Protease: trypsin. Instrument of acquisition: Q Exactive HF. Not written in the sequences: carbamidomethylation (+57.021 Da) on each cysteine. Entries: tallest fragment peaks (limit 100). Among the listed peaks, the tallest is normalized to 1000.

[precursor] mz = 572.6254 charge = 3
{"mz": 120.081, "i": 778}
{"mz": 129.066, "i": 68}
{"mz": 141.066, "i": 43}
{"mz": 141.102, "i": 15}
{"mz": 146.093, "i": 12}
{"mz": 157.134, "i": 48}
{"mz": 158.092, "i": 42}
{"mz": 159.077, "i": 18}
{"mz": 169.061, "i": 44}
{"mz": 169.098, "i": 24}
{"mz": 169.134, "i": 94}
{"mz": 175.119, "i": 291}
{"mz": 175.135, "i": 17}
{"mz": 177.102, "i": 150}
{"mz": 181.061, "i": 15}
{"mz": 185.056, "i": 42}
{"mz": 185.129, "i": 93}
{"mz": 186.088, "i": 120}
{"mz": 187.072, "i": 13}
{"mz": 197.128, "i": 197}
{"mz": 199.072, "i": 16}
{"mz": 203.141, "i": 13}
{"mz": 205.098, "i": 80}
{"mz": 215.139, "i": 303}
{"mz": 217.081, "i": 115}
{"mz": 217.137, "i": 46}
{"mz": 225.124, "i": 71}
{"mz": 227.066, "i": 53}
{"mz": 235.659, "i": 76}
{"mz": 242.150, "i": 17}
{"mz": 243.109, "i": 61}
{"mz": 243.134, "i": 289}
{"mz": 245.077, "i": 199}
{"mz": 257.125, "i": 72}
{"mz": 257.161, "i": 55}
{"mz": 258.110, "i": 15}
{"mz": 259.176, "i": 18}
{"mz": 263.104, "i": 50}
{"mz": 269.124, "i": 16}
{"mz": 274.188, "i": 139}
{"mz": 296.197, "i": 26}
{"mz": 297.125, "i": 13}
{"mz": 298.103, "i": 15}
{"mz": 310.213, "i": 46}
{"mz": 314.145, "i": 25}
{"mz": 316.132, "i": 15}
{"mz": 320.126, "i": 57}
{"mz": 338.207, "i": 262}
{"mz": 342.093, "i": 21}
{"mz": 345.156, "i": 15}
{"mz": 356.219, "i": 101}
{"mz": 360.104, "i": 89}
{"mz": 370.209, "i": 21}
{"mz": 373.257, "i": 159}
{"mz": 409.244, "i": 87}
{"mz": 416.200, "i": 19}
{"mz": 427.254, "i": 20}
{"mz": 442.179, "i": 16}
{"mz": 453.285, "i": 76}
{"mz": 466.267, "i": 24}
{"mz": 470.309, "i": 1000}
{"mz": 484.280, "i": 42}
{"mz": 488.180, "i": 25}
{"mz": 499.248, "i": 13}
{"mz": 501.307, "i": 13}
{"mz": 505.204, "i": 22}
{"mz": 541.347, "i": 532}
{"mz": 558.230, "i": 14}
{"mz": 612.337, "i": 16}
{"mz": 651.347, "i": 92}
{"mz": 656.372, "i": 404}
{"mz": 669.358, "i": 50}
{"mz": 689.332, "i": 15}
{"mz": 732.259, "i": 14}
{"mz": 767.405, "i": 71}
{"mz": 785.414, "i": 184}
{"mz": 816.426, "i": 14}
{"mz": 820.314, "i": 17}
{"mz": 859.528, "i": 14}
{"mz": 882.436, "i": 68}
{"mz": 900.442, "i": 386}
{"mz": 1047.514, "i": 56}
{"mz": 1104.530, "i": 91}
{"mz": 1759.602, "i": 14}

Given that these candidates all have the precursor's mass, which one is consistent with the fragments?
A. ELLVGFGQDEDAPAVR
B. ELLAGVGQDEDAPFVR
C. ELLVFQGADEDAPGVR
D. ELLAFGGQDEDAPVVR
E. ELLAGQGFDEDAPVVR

E = ELLAGQGFDEDAPVVR. Per candidate, the matched b and y ions number 5 for A, 6 for B, 4 for C, 13 for D and 18 for E.

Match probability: 99%
Peaks accounted for: immonium F = 120.081, int AG = 129.066, int AP-CO = 141.102, int LA-CO = 157.134, y1-NH3 = 158.092, int DA-CO = 159.077, int AP = 169.098, int PV-CO = 169.134, y1 = 175.119, int GF-CO = 177.102, int LA = 185.129, int GQ = 186.088, int DA = 187.072, int PV = 197.128, int GF = 205.098, a2 = 215.139, int DE-CO = 217.081, b2-H2O = 225.124, int DE-H2O = 227.066, y4^2 = 235.659, int LAG = 242.150, int GQG = 243.109, b2 = 243.134, int DE = 245.077, int AGQ = 257.125, y2-NH3 = 257.161, int FD = 263.104, y2 = 274.188, int PVV = 296.197, int AGQG = 314.145, int GFD = 320.126, b3-H2O = 338.207, int DED-H2O = 342.093, b3 = 356.219, int DED = 360.104, int LAGQ = 370.209, y3 = 373.257, b4-H2O = 409.244, b4 = 427.254, y4-NH3 = 453.285, b5-H2O = 466.267, y4 = 470.309, b5 = 484.280, y5 = 541.347, b6 = 612.337, b7-H2O = 651.347, y6 = 656.372, b7 = 669.358, y7-H2O = 767.405, y7 = 785.414, b8 = 816.426, y8-H2O = 882.436, y8 = 900.442, y9 = 1047.514, y10 = 1104.530